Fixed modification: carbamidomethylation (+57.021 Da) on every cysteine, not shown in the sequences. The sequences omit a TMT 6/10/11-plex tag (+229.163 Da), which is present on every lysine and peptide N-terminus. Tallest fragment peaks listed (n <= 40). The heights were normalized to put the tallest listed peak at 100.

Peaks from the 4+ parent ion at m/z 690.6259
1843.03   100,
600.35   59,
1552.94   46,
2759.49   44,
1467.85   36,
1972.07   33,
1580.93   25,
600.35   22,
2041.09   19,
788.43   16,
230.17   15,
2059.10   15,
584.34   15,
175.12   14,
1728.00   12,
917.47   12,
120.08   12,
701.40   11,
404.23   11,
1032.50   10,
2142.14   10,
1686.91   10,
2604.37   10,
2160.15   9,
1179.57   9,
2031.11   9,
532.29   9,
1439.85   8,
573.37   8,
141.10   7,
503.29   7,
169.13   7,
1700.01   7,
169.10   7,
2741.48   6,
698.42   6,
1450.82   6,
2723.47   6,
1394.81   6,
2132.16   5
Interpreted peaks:
* 175.12 = y1
* 404.23 = y3
* 503.29 = y4
* 600.35 = y5
* 701.40 = y6
* 788.43 = y7
* 917.47 = y8
* 1032.50 = y9
* 1179.57 = y10
* 698.42 = b4
* 1467.85 = b11
* 1580.93 = b12
* 1728.00 = b13
* 1843.03 = b14
* 1972.07 = b15
* 2059.10 = b16
* 2160.15 = b17
* 584.34 = b3-NH3
* 1450.82 = b11-NH3
* 2041.09 = b16-H2O
* 2142.14 = b17-H2O
* 573.37 = a3
* 1439.85 = a11
* 1552.94 = a12
* 1700.01 = a13
* 2031.11 = a16
* 2132.16 = a17
* 2759.49 = precursor
* 120.08 = imm(F)
* 230.17 = tag ion
Top hit: RTNPPGGKGSGIFDESTPVQTR
Confidence: 0.99
Modifications: only the fixed ones; Calculated mass: 2758.4768 Da; Explained intensity: 87%; Bonds covered: 11 of 21; Protein: Jupiter microtubule associated homolog 2 (JPT2, Q9H910); Protein's organism: Homo sapiens

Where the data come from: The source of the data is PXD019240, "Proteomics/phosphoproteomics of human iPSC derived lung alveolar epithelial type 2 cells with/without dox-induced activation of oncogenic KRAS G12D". Source species: Homo sapiens. The sample: strain: iPSC line with NKX2-1 GFP and SFTPC tdTomato reporters; material: iPSC-derived alveolar epithelial type 2 cells; genotype: doxycycline-inducible KRAS G12D in AAVS1; extract: whole proteome; tmt mix: doxycycline vs vehicle. The protein sample was treated with trypsin for digestion. The mass spectrometer used for acquisition was Q Exactive HF-X. Processing: isotope clusters collapsed and converted to charge 1; other peaks left as measured.